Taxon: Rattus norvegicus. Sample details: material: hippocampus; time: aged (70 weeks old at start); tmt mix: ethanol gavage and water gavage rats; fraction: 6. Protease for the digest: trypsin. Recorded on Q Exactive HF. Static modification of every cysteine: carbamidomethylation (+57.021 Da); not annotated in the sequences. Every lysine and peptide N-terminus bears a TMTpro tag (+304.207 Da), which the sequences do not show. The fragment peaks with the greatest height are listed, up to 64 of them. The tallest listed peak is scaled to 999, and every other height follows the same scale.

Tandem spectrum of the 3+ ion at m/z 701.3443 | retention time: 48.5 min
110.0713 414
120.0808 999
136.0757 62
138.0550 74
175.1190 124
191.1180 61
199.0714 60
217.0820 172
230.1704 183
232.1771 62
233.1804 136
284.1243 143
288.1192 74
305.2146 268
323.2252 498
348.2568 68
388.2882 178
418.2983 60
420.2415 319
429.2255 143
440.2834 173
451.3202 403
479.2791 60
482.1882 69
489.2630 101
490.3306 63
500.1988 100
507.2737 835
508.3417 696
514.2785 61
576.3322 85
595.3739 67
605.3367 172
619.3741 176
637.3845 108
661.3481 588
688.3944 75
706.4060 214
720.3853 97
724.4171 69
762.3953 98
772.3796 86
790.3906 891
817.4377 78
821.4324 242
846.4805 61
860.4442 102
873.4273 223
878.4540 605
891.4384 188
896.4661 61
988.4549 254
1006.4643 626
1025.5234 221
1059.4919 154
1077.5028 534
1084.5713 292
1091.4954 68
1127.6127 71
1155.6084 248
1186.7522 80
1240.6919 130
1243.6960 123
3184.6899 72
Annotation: 120.0808: imm(F), 199.0714: TD-H2O internal, 217.0820: TD internal, 284.1243: PGE internal, 288.1192: GET internal, 305.2146: whole tag, 420.2415: b1, 451.3202: y1, 479.2791: a2, 489.2630: b2-H2O, 490.3306: y2-H2O, 500.1988: PGETD internal, 507.2737: b2, 508.3417: y2, 576.3322: a3, 619.3741: y3-H2O, 637.3845: y3, 661.3481: b4, 706.4060: y4-H2O, 724.4171: y4, 762.3953: a5, 772.3796: b5-H2O, 790.3906: b5, 821.4324: y5, 860.4442: y6-H2O, 873.4273: b6-H2O, 878.4540: y6, 891.4384: b6, 988.4549: b7-H2O, 1006.4643: b7, 1025.5234: y7, 1059.4919: b8-H2O, 1077.5028: b8
Interpretation: DSPGETDAFGN[Ammonia-loss]SEGK
Reliability: moderate
Other possibilities: none found